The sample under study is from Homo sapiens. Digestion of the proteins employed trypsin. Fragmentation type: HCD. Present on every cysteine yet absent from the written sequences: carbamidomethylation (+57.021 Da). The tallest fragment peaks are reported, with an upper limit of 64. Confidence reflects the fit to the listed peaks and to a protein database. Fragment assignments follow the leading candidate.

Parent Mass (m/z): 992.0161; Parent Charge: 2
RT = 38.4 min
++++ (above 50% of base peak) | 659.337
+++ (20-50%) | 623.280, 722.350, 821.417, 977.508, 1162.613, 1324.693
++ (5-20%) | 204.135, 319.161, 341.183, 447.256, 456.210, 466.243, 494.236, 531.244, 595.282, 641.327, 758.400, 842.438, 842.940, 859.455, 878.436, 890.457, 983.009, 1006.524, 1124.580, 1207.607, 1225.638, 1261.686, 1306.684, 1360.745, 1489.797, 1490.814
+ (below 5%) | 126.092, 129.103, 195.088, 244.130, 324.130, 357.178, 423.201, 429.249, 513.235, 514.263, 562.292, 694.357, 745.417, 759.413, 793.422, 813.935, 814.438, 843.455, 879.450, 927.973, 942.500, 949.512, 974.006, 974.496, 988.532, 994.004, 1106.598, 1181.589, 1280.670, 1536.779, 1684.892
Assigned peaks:
204.135  y2
319.161  y3
447.256  y4
562.292  y5
659.337  y6
758.400  y7
859.455  y8
1006.524  y9
1162.613  y11
1261.686  y12
1360.745  y13
1489.797  y14
813.935  y15²⁺
842.438  y16²⁺
357.178  b3
494.236  b4
623.280  b5
722.350  b6
821.417  b7
878.436  b8
977.508  b9
1124.580  b10
1225.638  b11
1324.693  b12
1536.779  b14
890.457  b16²⁺
129.103  y1-H2O
429.249  y4-H2O
641.327  y6-H2O
1207.607  b11-H2O
1306.684  b12-H2O
466.243  a4
595.282  a5
694.357  a6
793.422  a7
949.512  a9
983.009  parent-H2O²⁺
195.088  internal GH
244.130  internal DK
324.130  internal EGH
341.183  internal PDK
423.201  internal GHEV
456.210  internal PDKD
513.235  internal PDKDG
814.438  y15²⁺ iso1
842.940  y16²⁺ iso1
Putative peptide: [+42.0106]-KEGHEVVGVFTVPDKDGK
Confidence: 0.99
Other candidates: none
Elemental formula: C88H139N23O29
Calculated mass: 1982.0109 Da
Precursor error: +3.4 ppm
Bond coverage: 15 of 17
Taxon: Homo sapiens
Order taken from the database: K1-E2, G17-K18